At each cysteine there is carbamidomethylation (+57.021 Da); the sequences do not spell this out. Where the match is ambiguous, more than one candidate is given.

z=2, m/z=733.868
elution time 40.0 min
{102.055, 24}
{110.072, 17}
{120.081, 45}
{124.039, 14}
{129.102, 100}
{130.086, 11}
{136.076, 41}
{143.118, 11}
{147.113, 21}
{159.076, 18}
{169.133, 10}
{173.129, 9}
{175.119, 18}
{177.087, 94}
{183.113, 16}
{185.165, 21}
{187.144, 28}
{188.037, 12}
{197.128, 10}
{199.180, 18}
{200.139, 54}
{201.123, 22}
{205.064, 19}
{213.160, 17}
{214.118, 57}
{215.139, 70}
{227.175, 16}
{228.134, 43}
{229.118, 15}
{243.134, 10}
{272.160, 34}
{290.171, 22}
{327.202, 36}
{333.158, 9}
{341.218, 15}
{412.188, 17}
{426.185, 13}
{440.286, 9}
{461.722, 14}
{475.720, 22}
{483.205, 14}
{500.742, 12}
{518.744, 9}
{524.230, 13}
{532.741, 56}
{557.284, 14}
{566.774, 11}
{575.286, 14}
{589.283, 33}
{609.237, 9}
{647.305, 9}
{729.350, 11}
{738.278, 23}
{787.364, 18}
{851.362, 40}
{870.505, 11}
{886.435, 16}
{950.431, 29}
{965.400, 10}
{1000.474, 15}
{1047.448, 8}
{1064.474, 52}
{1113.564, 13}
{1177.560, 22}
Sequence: GM[Oxidation]KM[Oxidation]EEIVNILTG (secure, 99%)
PTMs: oxidation on M2 and oxidation on M4; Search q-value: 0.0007; Measured neutral mass: 1465.721 Da
Peak identities:
{102.055, 24} (imm E)
{110.072, 17} (?)
{120.081, 45} (?)
{124.039, 14} (?)
{129.102, 100} (?)
{130.086, 11} (?)
{136.076, 41} (?)
{143.118, 11} (?)
{147.113, 21} (?)
{159.076, 18} (y2-H2O)
{169.133, 10} (?)
{173.129, 9} (?)
{175.119, 18} (?)
{177.087, 94} (y2)
{183.113, 16} (?)
{185.165, 21} (?)
{187.144, 28} (?)
{188.037, 12} (?)
{197.128, 10} (?)
{199.180, 18} (?)
{200.139, 54} (?)
{201.123, 22} (?)
{205.064, 19} (b2)
{213.160, 17} (?)
{214.118, 57} (?)
{215.139, 70} (?)
{227.175, 16} (?)
{228.134, 43} (?)
{229.118, 15} (?)
{243.134, 10} (?)
{272.160, 34} (y3-H2O)
{290.171, 22} (y3)
{327.202, 36} (internal IVN)
{333.158, 9} (b3)
{341.218, 15} (internal NIL)
{412.188, 17} (?)
{426.185, 13} (b7^2+)
{440.286, 9} (internal IVNI)
{461.722, 14} (?)
{475.720, 22} (b8^2+)
{483.205, 14} (?)
{500.742, 12} (?)
{518.744, 9} (?)
{524.230, 13} (b9-NH3^2+)
{532.741, 56} (b9^2+)
{557.284, 14} (?)
{566.774, 11} (?)
{575.286, 14} (?)
{589.283, 33} (b10^2+)
{609.237, 9} (b5)
{647.305, 9} (?)
{729.350, 11} (?)
{738.278, 23} (b6)
{787.364, 18} (b7-CH4SO)
{851.362, 40} (b7)
{870.505, 11} (?)
{886.435, 16} (b8-CH4SO)
{950.431, 29} (b8)
{965.400, 10} (?)
{1000.474, 15} (b9-CH4SO)
{1047.448, 8} (b9-NH3)
{1064.474, 52} (b9)
{1113.564, 13} (b10-CH4SO)
{1177.560, 22} (b10)

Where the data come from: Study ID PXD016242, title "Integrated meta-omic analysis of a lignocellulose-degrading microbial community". The sample: organism: SEM1b microbial consortium (Ruminiclostridium thermocellum, Coprothermobacter proteolyticus, Methanothermobacter thermautotrophicus and others); material: cells from culture; medium: spruce cellulose medium; time: 23 h. Protease for the digest: trypsin. MS instrument: Q Exactive | fragmentation: HCD.